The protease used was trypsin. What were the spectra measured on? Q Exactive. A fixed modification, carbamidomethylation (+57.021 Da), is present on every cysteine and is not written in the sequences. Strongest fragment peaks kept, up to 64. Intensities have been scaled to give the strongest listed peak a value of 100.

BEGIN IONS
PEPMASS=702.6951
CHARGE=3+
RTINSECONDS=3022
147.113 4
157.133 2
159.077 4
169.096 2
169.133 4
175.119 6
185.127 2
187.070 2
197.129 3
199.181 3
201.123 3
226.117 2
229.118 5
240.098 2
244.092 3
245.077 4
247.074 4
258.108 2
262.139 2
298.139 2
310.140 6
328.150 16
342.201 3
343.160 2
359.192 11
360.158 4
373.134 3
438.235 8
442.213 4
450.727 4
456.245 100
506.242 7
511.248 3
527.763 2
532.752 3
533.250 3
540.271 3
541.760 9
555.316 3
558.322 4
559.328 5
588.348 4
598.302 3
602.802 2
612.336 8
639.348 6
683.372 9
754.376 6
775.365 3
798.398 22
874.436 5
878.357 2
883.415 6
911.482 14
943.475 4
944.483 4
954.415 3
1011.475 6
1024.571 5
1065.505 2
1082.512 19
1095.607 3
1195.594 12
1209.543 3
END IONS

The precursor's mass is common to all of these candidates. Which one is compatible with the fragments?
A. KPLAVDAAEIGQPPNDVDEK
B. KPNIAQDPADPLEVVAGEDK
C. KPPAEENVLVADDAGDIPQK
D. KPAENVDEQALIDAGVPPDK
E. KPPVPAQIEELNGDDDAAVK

D = KPAENVDEQALIDAGVPPDK.

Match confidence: confident
Assigned peaks:
ion	m/z
y1+	147.113
AL-CO internal	157.133
DA-CO internal	159.077
PA internal	169.096
VP-CO internal	169.133
AL internal	185.127
DA internal	187.070
VP internal	197.129
ID-CO internal	201.123
ID internal	229.118
EQ-H2O internal	240.098
EN internal	244.092
DE internal	245.077
EQ internal	258.108
y2+	262.139
PAE internal	298.139
PPD internal	310.140
LID internal	342.201
ENV internal	343.160
y3+	359.192
DEQ internal	373.134
y4-H2O+	438.235
b8++	442.213
y4+	456.245
b9++	506.242
PAENV internal	511.248
b10-H2O++	532.752
b10-NH3++	533.250
b10++	541.760
y5+	555.316
b11++	598.302
y6+	612.336
b6+	639.348
y7+	683.372
b7+	754.376
y8+	798.398
b8+	883.415
y9+	911.482
b9+	1011.475
y10+	1024.571
b10+	1082.512
y11+	1095.607
b11+	1195.594